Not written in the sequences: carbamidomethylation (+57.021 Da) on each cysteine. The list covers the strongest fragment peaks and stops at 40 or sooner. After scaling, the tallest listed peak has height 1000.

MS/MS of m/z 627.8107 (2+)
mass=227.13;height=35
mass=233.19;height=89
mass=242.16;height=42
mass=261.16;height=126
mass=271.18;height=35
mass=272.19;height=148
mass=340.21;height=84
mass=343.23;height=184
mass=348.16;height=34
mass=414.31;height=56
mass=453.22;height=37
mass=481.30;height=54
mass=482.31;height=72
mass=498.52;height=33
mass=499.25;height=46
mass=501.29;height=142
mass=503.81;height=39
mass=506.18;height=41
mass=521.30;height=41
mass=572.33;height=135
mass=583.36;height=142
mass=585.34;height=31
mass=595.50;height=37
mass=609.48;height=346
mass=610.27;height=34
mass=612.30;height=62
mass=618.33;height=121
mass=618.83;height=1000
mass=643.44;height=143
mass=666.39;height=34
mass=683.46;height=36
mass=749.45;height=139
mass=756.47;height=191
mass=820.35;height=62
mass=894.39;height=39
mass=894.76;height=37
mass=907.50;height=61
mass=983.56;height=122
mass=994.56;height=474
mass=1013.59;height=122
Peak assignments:
ion	m/z
y5	521.30
y7 +DL	749.45
y8 +A	820.35
y9 +S	907.50
y10 +S	994.56
b2 +LF	261.16
b3 +S	348.16
b5 +SA	506.18
a2	233.19
parent-H2O++	618.83
Potential peptides:
1. LFSSADLDTASK (90%)
Calculated mass: 1253.6139 Da; Share of listed intensity explained: 44%; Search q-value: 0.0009; Taxon: Prymnesium parvum; Order not shown by the fragments: L1-F2, D6-L7, D8-K12

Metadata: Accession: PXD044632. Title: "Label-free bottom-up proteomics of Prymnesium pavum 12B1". The sample derives from Prymnesium parvum. Conditions of this sample: strain: 12B1; material: lyophilized cell pellet; extract: tryptic peptides (urea/SDS lysate). The digestion used trypsin. Which instrument and fragmentation? Orbitrap Fusion and CID. Fragment tolerance: 0.5 m/z.